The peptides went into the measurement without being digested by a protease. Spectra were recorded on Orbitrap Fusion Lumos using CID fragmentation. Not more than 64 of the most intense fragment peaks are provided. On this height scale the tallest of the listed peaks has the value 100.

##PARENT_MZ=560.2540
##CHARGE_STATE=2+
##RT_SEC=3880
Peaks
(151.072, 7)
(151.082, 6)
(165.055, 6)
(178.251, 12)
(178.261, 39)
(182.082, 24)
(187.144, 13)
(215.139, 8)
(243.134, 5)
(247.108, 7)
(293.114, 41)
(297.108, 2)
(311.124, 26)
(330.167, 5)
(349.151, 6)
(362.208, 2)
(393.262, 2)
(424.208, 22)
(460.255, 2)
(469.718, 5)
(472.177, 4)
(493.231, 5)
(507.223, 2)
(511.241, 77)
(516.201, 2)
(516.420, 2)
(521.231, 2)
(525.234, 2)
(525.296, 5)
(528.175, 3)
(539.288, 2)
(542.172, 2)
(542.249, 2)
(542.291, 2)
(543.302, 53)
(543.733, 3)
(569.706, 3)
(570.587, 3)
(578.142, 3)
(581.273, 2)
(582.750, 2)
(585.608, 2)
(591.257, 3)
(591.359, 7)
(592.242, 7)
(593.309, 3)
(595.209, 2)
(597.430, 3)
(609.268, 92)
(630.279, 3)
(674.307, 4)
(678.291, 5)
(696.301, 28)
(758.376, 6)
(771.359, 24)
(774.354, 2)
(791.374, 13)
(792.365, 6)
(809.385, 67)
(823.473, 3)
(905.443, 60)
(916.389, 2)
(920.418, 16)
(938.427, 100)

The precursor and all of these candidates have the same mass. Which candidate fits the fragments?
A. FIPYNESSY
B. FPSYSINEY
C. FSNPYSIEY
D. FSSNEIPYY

C
Tally of matched b and y ions: 2 for A, 4 for B, 11 for C and 2 for D.

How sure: 99%
Fragment matches:
182.082,y1
311.124,y2
424.208,y3
511.241,y4
674.307,y5
771.359,y6
349.151,b3
609.268,b5
696.301,b6
809.385,b7
938.427,b8
293.114,y2-H2O
493.231,y4-H2O
591.257,b5-H2O
592.242,b5-NH3
678.291,b6-H2O
791.374,b7-H2O
792.365,b7-NH3
920.418,b8-H2O
581.273,a5
243.134,int. IE
330.167,int. SIE
Likely co-fragmented peptide: TLFKIGYDY (2+, m/z 560.29): b2 215.139, y2 297.108, b3 362.208, y5 630.279, y6 758.376, b7 823.473, y7 905.443